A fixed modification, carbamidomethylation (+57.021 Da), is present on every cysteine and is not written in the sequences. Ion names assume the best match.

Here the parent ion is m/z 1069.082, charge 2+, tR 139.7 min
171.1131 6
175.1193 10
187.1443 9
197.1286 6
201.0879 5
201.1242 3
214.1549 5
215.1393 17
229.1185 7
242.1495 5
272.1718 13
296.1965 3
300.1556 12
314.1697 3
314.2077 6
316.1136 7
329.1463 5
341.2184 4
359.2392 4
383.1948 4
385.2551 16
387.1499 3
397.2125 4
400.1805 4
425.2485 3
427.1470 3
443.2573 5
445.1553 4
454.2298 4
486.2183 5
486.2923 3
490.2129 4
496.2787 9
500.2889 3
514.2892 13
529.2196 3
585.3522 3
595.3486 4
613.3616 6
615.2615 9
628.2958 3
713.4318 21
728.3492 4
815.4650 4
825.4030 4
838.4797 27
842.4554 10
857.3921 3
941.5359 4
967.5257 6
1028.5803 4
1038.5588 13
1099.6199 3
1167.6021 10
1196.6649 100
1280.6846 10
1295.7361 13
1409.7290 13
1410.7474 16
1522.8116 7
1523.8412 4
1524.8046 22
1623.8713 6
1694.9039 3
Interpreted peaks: 171.11 is internal AV, 175.12 is y_1, 187.14 is a_2, 197.13 is b_2-H2O, 201.09 is internal EA, 201.12 is internal VE-CO, 215.14 is b_2, 229.12 is internal VE, 242.15 is internal AVA, 296.20 is b_3-H2O, 300.16 is internal VEA, 314.21 is b_3, 329.15 is internal VND, 359.24 is y_3, 383.19 is internal DVPA, 400.18 is internal AVND, 443.26 is b_4, 486.29 is a_5, 496.28 is b_5-H2O, 514.29 is b_5, 595.35 is b_6-H2O, 613.36 is b_6, 713.43 is y_7, 825.40 is b_8-NH3, 941.54 is y_9, 1028.58 is y_10, 1038.56 is b_10, 1099.62 is y_11, 1196.66 is y_12, 1295.74 is y_13, 1410.75 is y_14, 1524.80 is y_15, 1623.87 is y_16, 1694.90 is y_17
Potential peptides:
  TLVEAVNDVPASVEPSAVALR (99%)
Modified residues: none | Intensity explained: 65% | Cleavages seen: 14 of 20 | Protein: Nuclear anchorage protein 1 (anc-1, Q9N4M4)

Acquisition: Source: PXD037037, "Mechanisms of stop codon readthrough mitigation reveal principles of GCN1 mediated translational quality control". Species in the dataset: Caenorhabditis elegans and Homo sapiens. Peptides were produced with trypsin as the protease. Spectra from Q Exactive HF, fragmentation method HCD.